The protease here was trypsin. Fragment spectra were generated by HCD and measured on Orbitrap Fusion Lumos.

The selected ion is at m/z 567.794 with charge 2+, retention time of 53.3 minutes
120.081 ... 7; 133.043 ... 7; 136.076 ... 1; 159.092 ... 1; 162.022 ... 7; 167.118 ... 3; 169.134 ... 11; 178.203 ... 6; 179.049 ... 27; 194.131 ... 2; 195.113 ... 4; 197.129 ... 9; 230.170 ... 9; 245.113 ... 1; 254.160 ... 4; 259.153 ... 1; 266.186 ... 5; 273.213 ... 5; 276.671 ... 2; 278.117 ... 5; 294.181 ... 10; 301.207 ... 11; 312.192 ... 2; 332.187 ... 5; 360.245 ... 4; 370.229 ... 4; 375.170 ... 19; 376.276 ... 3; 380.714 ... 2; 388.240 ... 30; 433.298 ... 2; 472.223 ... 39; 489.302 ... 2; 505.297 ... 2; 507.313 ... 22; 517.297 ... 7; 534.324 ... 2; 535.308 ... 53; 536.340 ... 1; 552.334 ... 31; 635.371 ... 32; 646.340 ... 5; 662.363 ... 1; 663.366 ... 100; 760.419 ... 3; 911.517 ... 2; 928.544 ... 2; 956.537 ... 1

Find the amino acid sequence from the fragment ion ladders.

Converting the precursor at m/z 567.794 (2+) to neutral mass gives 1133.573 Da.

y ladder from the C-terminus, baseline water + proton = 19.018:
y1 179.049: +160.031 = C(+57.02)
y2 278.117: +99.068 = V
y3 375.170: +97.053 = P
y4 472.223: +97.053 = P
Remainder from the last y ion to MH+: 662.36 = a gap that this step does not resolve

b ions in order from the N-terminus, measured from a proton (1.007):
b1 301.207: +300.200 = A with the terminal +229.16
b2 388.240: +87.033 = S
b3 535.308: +147.068 = F
b4 663.366: +128.058 = Q
b5 760.419: +97.053 = P
b7 956.537: +196.118 = possibly P + V (order not shown)
Remainder from the last b ion to MH+ minus water: 160.03 = C(+57.02)

The match is (tmt)-ASFQPPVC(cam) (calculated mass 1133.574 Da).

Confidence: very high, 99%
Fragment ions:
120.081	F immonium
133.043	C(cam) immonium
167.118	internal PP-CO
169.134	internal PV-CO
179.049	y1
195.113	internal PP
197.129	internal PV
230.170	cleaved tag
273.213	a1
278.117	y2
294.181	internal PPV
301.207	b1
360.245	a2
370.229	b2-H2O
375.170	y3
388.240	b2
472.223	y4
507.313	a3
517.297	b3-H2O
535.308	b3
635.371	a4
646.340	b4-NH3
663.366	b4
760.419	b5
928.544	a7
956.537	b7